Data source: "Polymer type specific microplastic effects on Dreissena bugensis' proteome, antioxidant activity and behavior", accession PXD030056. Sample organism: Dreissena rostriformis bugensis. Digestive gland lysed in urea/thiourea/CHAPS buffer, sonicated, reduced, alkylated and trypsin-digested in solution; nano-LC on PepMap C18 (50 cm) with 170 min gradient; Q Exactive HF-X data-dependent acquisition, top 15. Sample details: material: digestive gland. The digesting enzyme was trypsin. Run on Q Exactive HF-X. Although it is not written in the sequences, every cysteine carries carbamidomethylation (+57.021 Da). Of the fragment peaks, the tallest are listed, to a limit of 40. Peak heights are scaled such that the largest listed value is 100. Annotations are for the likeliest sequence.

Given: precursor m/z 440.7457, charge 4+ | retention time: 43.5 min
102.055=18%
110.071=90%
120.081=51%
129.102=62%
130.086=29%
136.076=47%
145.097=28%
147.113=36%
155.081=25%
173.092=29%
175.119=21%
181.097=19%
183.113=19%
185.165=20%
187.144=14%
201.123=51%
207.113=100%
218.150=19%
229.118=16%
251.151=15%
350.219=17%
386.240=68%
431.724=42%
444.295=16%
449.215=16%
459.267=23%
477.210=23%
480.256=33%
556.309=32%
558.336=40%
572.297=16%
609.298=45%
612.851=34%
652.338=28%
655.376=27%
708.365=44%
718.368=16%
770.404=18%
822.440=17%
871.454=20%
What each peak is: imm H (110.071) | y1-18 (129.102) | y2-17 (201.123) | y6-17 (708.365) | y1 (147.113) | y8(2+) (480.256) | y1-17 (130.086) | a2 (185.165) | y2 (218.150) | imm E (102.055) | y7 (822.440) | b3 (350.219) | y10(2+) (572.297)
Top hit: VIHPGLPSHPQHELAK
Assignment confidence: 0.90
Not ruled out: none close
Chemical formula: C80H126N24O21 | Intensity explained: 35% | Bonds covered: 6 of 15 | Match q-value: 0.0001 | Residues whose order the peaks leave open: V1-H3, P4-L6, P7-S8, P10-L14